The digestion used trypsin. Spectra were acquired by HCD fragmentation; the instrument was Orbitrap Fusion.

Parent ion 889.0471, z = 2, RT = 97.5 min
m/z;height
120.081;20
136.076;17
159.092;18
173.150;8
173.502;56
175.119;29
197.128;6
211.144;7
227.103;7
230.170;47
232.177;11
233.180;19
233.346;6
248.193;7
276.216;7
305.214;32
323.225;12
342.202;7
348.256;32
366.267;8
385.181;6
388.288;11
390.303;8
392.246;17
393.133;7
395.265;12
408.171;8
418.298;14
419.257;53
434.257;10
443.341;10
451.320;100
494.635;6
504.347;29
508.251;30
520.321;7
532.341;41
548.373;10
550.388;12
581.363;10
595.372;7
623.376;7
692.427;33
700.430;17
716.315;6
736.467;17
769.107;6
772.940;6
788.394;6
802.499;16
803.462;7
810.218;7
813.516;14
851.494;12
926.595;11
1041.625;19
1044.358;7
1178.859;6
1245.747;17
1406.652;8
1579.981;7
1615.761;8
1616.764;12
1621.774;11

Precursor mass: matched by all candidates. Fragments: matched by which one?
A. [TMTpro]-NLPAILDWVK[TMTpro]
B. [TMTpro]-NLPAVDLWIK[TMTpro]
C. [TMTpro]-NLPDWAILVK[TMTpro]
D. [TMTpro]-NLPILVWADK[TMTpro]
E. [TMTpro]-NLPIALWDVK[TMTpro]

Which one? A, [TMTpro]-NLPAILDWVK[TMTpro]. Per candidate, the matched b and y ions number 12 for A, 6 for B, 6 for C, 5 for D and 9 for E.

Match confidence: 0.99
Peak identities: y1 +K[TMTpro] = 451.320, y2 +V = 550.388, y3 +W = 736.467, y4 +D = 851.494, y8 = 1245.747, y8 2+ = 623.376, b1 +[TMTpro]-N = 419.257, b2 +L = 532.341, b4 +PA = 700.430, b5 +I = 813.516, b6 +L = 926.595, b7 +D = 1041.625, a2 = 504.347, ILD internal = 342.202, LPAI internal = 395.265, imm W = 159.092, cleaved tag = 305.214